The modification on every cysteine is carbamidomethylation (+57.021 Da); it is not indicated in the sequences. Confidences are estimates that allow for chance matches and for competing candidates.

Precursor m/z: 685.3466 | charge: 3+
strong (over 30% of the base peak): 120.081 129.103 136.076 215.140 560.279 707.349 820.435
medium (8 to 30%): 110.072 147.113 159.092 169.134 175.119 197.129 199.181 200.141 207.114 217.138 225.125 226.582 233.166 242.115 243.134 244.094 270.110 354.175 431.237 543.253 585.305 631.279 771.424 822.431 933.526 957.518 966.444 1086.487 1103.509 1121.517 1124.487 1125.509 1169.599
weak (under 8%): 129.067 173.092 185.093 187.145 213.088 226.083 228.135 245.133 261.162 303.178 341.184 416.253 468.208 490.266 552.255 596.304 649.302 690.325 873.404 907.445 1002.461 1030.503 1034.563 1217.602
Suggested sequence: Q[+0.9840]LENYKNETILFEQQR
Confidence: high
Formula: C90H140N24O31 | Precursor mass error: +3.1 ppm | Backbone bonds with an ion: 9 of 15 | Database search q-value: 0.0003 | Taxon: Arabidopsis thaliana | Measured neutral mass: 2053.018 Da
Peak labels:
immonium F: 120.08
immonium Y: 136.08
y1: 175.12
a2: 215.14
b2-H2O: 225.13
int. EN-H2O: 226.08
int. LF-CO: 233.17
b2: 243.13
int. EN: 244.09
int. LF: 261.16
y2: 303.18
y5++: 354.18
y3: 431.24
b4-H2O: 468.21
y4-NH3: 543.25
b9-H2O++: 552.26
y4: 560.28
b5-H2O: 631.28
y5-NH3: 690.33
y5: 707.35
y6: 820.44
b7-H2O: 873.40
y7: 933.53
b8-H2O: 1002.46
y8: 1034.56
b9-H2O: 1103.51
b9: 1121.52

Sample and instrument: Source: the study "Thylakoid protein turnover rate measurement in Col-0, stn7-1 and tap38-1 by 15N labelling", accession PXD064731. The sample under study is from Arabidopsis thaliana. Enzyme: trypsin. Spectra were recorded on Orbitrap Exploris 240 using HCD fragmentation.